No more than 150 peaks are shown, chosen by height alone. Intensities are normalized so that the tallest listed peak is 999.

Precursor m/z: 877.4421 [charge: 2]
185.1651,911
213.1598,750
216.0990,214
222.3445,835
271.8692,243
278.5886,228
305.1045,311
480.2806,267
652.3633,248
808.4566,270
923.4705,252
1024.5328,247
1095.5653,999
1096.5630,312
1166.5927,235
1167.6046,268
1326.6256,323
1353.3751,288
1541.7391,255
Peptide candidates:
- VISQC[Carbamidomethyl]AATDGVTAGYLK: secure
Chemical formula: C75H124N20O26S
Calculated monoisotopic mass: 1752.8716 Da
Precursor error: -1.1 ppm
Intensity explained: 74%
Bonds covered: 9 of 16
Species: Sordaria macrospora
Order not fixed by the main ion series: V1-I2, S3-Q4, G10-V11, T12-A13, G14-K17
Peak assignments:
a2: 185.1651
b2: 213.1598
internal SQ: 216.0990
y4: 480.2806
y6: 652.3633
y8: 808.4566
y9: 923.4705
y10: 1024.5328
y11: 1095.5653
y11 13C: 1096.5630
y12: 1166.5927
y12 13C: 1167.6046
y13: 1326.6256
y15: 1541.7391

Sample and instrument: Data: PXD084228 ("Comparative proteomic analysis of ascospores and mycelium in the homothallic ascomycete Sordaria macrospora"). The sample under study is from Sordaria macrospora. Sample conditions: genotype: wild type; medium: SWG medium. Protein digestion was performed with trypsin. Spectra were recorded on Q Exactive HF using HCD fragmentation.